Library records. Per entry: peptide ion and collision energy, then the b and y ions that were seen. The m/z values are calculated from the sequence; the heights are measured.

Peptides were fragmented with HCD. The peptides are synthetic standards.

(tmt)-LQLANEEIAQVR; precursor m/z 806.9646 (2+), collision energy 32
175.119;62.0 y1
274.187;9.0 y2
343.254;100.0 b1
402.246;8.0 y3
471.313;95.0 b2
473.283;16.0 y4
584.397;54.0 b3
586.367;47.0 y5
655.434;42.0 b4
715.410;34.0 y6
769.477;25.0 b5
844.452;15.0 y7
898.520;34.0 b6
958.495;38.0 y8
1027.562;88.0 b7
1029.532;76.0 y9
1140.646;34.0 b8
1142.616;58.0 y10
1211.683;32.0 b9
1270.675;86.0 y11
1339.742;19.0 b10
1438.810;21.0 b11

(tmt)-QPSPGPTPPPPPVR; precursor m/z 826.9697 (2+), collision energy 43
175.119;23.0 y1
274.187;1.0 y2
358.229;100.0 b1
371.240;5.0 y3
380.229;10.0 y7 2+
455.282;8.0 b2
468.293;12.0 y4
542.314;24.0 b3
565.346;25.0 y5
662.398;21.0 y6
696.388;12.0 b5
759.451;44.0 y7
860.499;3.0 y8
894.488;8.0 b7
957.552;5.0 y9
1014.573;5.0 y10
1111.626;12.0 y11
1198.658;2.0 y12
1295.711;19.0 y13

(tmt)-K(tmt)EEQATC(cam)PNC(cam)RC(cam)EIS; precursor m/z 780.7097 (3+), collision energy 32
358.739;25.0 b2 2+
423.260;50.0 b3 2+
487.290;66.7 b4 2+
518.221;16.7 y8 2+
522.808;58.3 b5 2+
573.332;58.3 b6 2+
598.236;8.3 y9 2+
653.347;100.0 b7 2+
758.895;25.0 b9 2+
1035.435;75.0 y8
1061.498;16.7 b13 2+
1195.465;25.0 y9
1296.513;25.0 y10
1367.550;8.3 y11

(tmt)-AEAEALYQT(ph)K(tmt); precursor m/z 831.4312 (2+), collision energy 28
301.207;24.0 b1
376.276;100.0 y1
430.250;40.0 b2
501.287;22.0 b3
630.330;38.0 b4
701.367;45.0 b5
814.451;47.0 b6
848.412;6.0 y4
977.514;26.0 b7
1032.533;4.0 y6
1105.573;18.0 b8
1232.613;4.0 y8

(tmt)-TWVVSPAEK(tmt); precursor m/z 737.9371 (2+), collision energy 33
331.218;73.0 b1
337.208;2.0 y4 2+
376.276;50.0 y1
505.318;19.0 y2
517.297;68.0 b2
576.355;7.0 y3
616.366;86.0 b3
673.408;100.0 y4
715.434;62.0 b4
760.440;90.0 y5
802.466;41.0 b5
859.509;46.0 y6
958.577;17.0 y7
970.556;3.0 b7
1099.599;6.0 b8
1144.656;12.0 y8